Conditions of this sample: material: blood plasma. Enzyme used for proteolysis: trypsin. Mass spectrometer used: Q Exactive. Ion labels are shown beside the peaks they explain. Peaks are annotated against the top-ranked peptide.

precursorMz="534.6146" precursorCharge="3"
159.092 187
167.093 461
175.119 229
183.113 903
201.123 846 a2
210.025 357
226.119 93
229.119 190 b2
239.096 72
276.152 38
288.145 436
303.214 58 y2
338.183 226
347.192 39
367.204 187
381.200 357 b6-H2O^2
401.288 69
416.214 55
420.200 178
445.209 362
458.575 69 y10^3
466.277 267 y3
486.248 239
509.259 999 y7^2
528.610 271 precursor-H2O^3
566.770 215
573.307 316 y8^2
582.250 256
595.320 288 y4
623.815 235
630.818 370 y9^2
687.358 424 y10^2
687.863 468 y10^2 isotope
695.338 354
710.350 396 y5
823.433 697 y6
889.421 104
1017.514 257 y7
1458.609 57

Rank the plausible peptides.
{"EVLDKH(+57.02)IDEYRK": 0.90}